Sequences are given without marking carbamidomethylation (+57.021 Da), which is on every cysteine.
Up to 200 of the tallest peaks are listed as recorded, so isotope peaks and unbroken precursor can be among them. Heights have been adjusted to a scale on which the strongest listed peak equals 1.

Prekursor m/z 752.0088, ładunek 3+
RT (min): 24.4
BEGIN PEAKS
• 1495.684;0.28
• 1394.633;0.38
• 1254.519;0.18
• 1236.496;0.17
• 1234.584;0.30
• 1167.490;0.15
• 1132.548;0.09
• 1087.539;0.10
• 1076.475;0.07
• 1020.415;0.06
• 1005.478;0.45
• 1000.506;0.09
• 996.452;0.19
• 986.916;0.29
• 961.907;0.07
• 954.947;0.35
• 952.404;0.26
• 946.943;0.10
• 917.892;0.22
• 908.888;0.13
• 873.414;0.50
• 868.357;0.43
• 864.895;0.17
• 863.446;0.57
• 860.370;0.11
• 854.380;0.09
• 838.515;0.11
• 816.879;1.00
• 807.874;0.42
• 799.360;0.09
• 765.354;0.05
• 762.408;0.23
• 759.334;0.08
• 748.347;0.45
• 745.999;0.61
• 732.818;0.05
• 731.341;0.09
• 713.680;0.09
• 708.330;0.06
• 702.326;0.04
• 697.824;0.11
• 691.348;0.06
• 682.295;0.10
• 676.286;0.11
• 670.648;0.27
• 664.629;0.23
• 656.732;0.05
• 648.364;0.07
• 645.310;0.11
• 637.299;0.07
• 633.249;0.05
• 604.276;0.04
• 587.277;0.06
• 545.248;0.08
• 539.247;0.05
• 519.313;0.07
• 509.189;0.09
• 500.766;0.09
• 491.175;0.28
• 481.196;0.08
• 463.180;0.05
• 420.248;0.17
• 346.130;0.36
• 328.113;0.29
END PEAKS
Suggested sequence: DETYLHTCFSHTNEVSSVK (almost certain, 99%)
Formula: C96H144N26O35S | Calculated monoisotopic mass: 2253.0008 Da | Cleavages seen: 14 of 18 | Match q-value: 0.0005 | Residues whose order the peaks leave open: D1-E2, S16-K19
Ion assignments:
- b3-18, 328.11
- b3, 346.13
- y4, 420.25
- a4, 481.20
- b4-18, 491.18
- y9^2, 500.77
- b4, 509.19
- y5, 519.31
- y6, 648.36
- y17^3, 670.65
- y12^2, 697.82
- a6, 731.34
- parent-18^3, 746.00
- y13^2, 748.35
- b6, 759.33
- y7, 762.41
- y14-18^2, 807.87
- y14^2, 816.88
- b7, 860.37
- y8, 863.45
- y15-17^2, 864.90
- b14^2, 868.36
- y15^2, 873.41
- b15-18^2, 908.89
- b15^2, 917.89
- b16-18^2, 952.40
- y16^2, 954.95
- y17-18^2, 996.45
- y9, 1000.51
- y17^2, 1005.48
- b8, 1020.42
- y10, 1087.54
- b9, 1167.49
- y11, 1234.58
- b10-18, 1236.50
- b10, 1254.52
- y12, 1394.63
- y13, 1495.68

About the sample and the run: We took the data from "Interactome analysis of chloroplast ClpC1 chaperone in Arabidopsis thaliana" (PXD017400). In terms of species, the sample is from Arabidopsis thaliana. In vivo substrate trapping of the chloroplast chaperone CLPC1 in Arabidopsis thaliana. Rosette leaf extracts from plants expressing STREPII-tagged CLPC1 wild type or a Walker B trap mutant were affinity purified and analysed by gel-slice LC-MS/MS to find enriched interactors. Digestion: trypsin. Spectrometer: Q Exactive.